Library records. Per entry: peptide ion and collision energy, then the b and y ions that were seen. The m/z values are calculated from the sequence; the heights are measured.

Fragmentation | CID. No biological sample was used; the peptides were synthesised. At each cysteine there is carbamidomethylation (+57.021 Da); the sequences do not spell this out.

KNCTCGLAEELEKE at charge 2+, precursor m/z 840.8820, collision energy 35
243.145 (7)[b2] 276.155 (188)[y2] 403.176 (28)[b3] 405.198 (93)[y3]
417.683 (7)[b7(2+)] 424.206 (23)[y7(2+)] 453.202 (4)[b8(2+)] 504.223 (32)[b4]
509.259 (25)[y9(2+)] 518.282 (214)[y4] 582.245 (55)[b10(2+)] 589.274 (10)[y10(2+)]
638.787 (24)[b11(2+)] 639.798 (9)[y11(2+)] 647.325 (253)[y5] 664.254 (74)[b5]
703.308 (89)[b12(2+)] 719.813 (21)[y12(2+)] 721.276 (51)[b6] 767.355 (322)[b13(2+)]
776.367 (553)[y6] 776.835 (553)[y13(2+)] 834.360 (81)[b7] 847.404 (130)[y7]
905.397 (234)[b8] 960.488 (69)[y8] 1017.510 (307)[y9] 1034.439 (364)[b9]
1163.482 (337)[b10] 1177.541 (199)[y10] 1276.566 (474)[b11] 1278.588 (181)[y11]
1405.609 (999)[b12] 1438.619 (156)[y12] 1533.704 (6)[b13] 1552.662 (323)[y13]

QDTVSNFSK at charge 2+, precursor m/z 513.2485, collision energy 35
147.113 (23)[y1] 234.145 (63)[y2] 244.093 (103)[b2] 248.132 (4)[y4(2+)]
341.182 (9)[y6(2+)] 345.140 (32)[b3] 381.213 (236)[y3] 391.706 (149)[y7(2+)]
444.209 (61)[b4] 449.219 (33)[y8(2+)] 495.256 (413)[y4] 531.241 (24)[b5]
582.288 (999)[y5] 645.284 (20)[b6] 681.357 (116)[y6] 782.404 (332)[y7]
792.352 (12)[b7] 879.384 (71)[b8] 897.431 (31)[y8]

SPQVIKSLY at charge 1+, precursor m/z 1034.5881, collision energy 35
295.165 (13)[y2] 313.151 (19)[b3] 382.197 (5)[y3] 412.219 (236)[b4]
510.292 (164)[y4] 525.303 (403)[b5] 623.376 (125)[y5] 653.398 (176)[b6]
722.445 (160)[y6] 740.430 (294)[b7] 850.503 (48)[y7] 853.514 (999)[b8]
947.556 (10)[y8]

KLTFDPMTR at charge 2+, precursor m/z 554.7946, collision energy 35
175.119 (10)[y1] 242.186 (64)[b2] 252.634 (2)[y4(2+)] 276.167 (6)[y2]
303.168 (1)[b5(2+)] 310.147 (4)[y5(2+)] 343.234 (27)[b3] 407.207 (5)[y3]
417.215 (4)[b7(2+)] 434.205 (6)[y7(2+)] 467.739 (8)[b8(2+)] 490.302 (35)[b4]
490.747 (35)[y8(2+)] 504.260 (999)[y4] 605.329 (587)[b5] 619.287 (72)[y5]
702.382 (2)[b6] 766.355 (144)[y6] 833.423 (14)[b7] 867.403 (546)[y7]
934.470 (19)[b8] 980.487 (328)[y8]

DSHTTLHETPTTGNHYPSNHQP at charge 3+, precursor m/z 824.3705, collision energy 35
340.125 (56)[b3] 340.162 (56)[y6(2+)] 381.188 (28)[y3] 441.173 (82)[b4]
461.207 (12)[b8(2+)] 542.221 (124)[b5] 547.244 (60)[y9(2+)] 582.263 (38)[y5]
626.279 (25)[y11(2+)] 655.305 (79)[b6] 661.305 (8)[b12(2+)] 679.316 (276)[y6]
725.329 (105)[y13(2+)] 775.853 (307)[y14(2+)] 792.363 (999)[b7] 815.366 (760)[b15(2+)]
842.379 (68)[y7] 896.898 (459)[b16(2+)] 921.406 (110)[b8] 945.424 (56)[b17(2+)]
965.446 (142)[y17(2+)] 979.438 (30)[y8] 1015.969 (142)[y18(2+)] 1022.454 (107)[b9]
1045.962 (204)[b19(2+)] 1093.481 (10)[y9] 1114.491 (906)[b20(2+)] 1135.023 (35)[y20(2+)]
1150.502 (18)[y10] 1178.521 (128)[b21(2+)] 1178.539 (128)[y21(2+)] 1220.554 (44)[b11]
1321.602 (8)[b12] 1352.598 (10)[y12] 1378.623 (17)[b13] 1449.651 (18)[y13]
1492.666 (46)[b14] 1629.725 (18)[b15]

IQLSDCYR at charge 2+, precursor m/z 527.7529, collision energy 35
175.119 (11)[y1] 242.150 (366)[b2] 338.182 (19)[y2] 350.640 (4)[y5(2+)]
355.234 (144)[b3] 407.182 (34)[y6(2+)] 442.266 (21)[b4] 471.211 (86)[y7(2+)]
498.213 (37)[y3] 557.293 (23)[b5] 613.240 (60)[y4] 700.272 (331)[y5]
717.324 (6)[b6] 813.356 (999)[y6] 880.387 (16)[b7] 941.415 (13)[y7]

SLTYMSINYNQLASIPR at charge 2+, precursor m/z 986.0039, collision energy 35
385.256 (188)[y3] 465.234 (42)[b4] 472.288 (542)[y4] 531.291 (16)[y9(2+)]
543.325 (380)[y5] 588.312 (33)[y10(2+)] 596.275 (80)[b5] 656.409 (240)[y6]
683.307 (87)[b6] 688.370 (9)[y12(2+)] 784.468 (140)[y7] 796.391 (98)[b7]
835.422 (100)[y14(2+)] 898.510 (529)[y8] 910.434 (260)[b8] 942.488 (315)[y16(2+)]
1061.574 (320)[y9] 1073.497 (174)[b9] 1175.617 (999)[y10] 1187.540 (61)[b10]
1288.701 (209)[y11] 1315.599 (141)[b11] 1375.733 (442)[y12] 1428.683 (205)[b12]
1499.720 (376)[b13] 1506.773 (103)[y13] 1586.752 (190)[b14] 1669.837 (6)[y14]
1699.836 (609)[b15] 1770.884 (7)[y15] 1796.889 (46)[b16]

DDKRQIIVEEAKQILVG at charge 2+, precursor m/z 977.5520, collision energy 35
288.192 (1)[y3] 359.156 (2)[b3] 401.276 (4)[y4] 429.258 (3)[y8(2+)]
515.257 (11)[b4] 529.334 (15)[y5] 543.314 (9)[y10(2+)] 549.301 (4)[b9(2+)]
643.316 (13)[b5] 649.341 (14)[b11(2+)] 656.398 (16)[y12(2+)] 657.429 (18)[y6]
713.388 (37)[b12(2+)] 720.427 (12)[y13(2+)] 728.466 (35)[y7] 756.400 (43)[b6]
777.418 (79)[b13(2+)] 798.478 (36)[y14(2+)] 833.960 (246)[b14(2+)] 857.509 (30)[y8]
862.525 (455)[y15(2+)] 869.484 (88)[b7] 890.502 (479)[b15(2+)] 920.039 (183)[y16(2+)]
940.036 (999)[b16(2+)] 968.552 (122)[b8] 986.552 (7)[y9] 1085.620 (32)[y10]
1097.595 (78)[b9] 1198.704 (15)[y11] 1226.638 (66)[b10] 1297.675 (62)[b11]
1311.788 (7)[y12] 1425.770 (53)[b12] 1439.847 (4)[y13] 1553.828 (8)[b13]
1595.948 (3)[y14] 1666.912 (3)[b14] 1724.043 (1)[y15] 1779.996 (1)[b15]

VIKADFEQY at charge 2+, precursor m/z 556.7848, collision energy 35
182.081 (323)[y1] 213.160 (296)[b2] 264.163 (2)[b5(2+)] 310.140 (222)[y2]
337.697 (7)[b6(2+)] 341.255 (114)[b3] 402.219 (98)[b7(2+)] 412.292 (87)[b4]
439.182 (126)[y3] 450.709 (6)[y7(2+)] 466.248 (768)[b8(2+)] 507.251 (18)[y8(2+)]
527.319 (308)[b5] 586.251 (194)[y4] 674.387 (334)[b6] 701.278 (76)[y5]
772.315 (408)[y6] 803.430 (583)[b7] 900.410 (960)[y7] 931.488 (999)[b8]
1013.494 (30)[y8]

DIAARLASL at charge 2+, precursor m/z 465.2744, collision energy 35
132.102 (10)[y1] 219.134 (498)[y2] 229.118 (375)[b2] 264.150 (1)[b5(2+)]
280.182 (1)[y5(2+)] 290.171 (32)[y3] 300.155 (114)[b3] 320.692 (2)[b6(2+)]
351.219 (109)[y7(2+)] 356.211 (28)[b7(2+)] 371.193 (71)[b4] 399.727 (189)[b8(2+)]
403.255 (66)[y4] 407.761 (13)[y8(2+)] 527.294 (75)[b5] 559.356 (94)[y5]
630.393 (199)[y6] 640.378 (76)[b6] 701.430 (999)[y7] 711.415 (878)[b7]
798.447 (197)[b8] 814.515 (1)[y8]

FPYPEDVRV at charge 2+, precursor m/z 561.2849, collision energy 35
245.128 (160)[b2] 274.187 (111)[y2] 309.166 (2)[y5(2+)] 357.693 (219)[y6(2+)]
373.256 (955)[y3] 408.192 (292)[b3] 439.224 (653)[y7(2+)] 487.751 (426)[y8(2+)]
488.283 (426)[y4] 502.745 (73)[b8(2+)] 505.245 (66)[b4] 617.325 (81)[y5]
634.287 (15)[b5] 714.378 (999)[y6] 749.314 (747)[b6] 848.383 (9)[b7]
877.441 (328)[y7] 974.494 (36)[y8] 1004.484 (4)[b8]

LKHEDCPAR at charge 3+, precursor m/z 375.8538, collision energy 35
123.582 (4)[y2(2+)] 172.108 (136)[y3(2+)] 175.119 (295)[y1] 242.186 (99)[b2]
246.156 (201)[y2] 252.123 (96)[y4(2+)] 254.648 (123)[b4(2+)] 309.637 (97)[y5(2+)]
312.161 (749)[b5(2+)] 343.209 (999)[y3] 379.245 (37)[b3] 392.176 (272)[b6(2+)]
440.703 (95)[b7(2+)] 442.688 (469)[y7(2+)] 476.221 (211)[b8(2+)] 503.239 (333)[y4]
506.735 (251)[y8(2+)] 508.288 (63)[b4] 618.266 (31)[y5] 623.315 (57)[b5]
747.309 (17)[y6] 884.368 (9)[y7]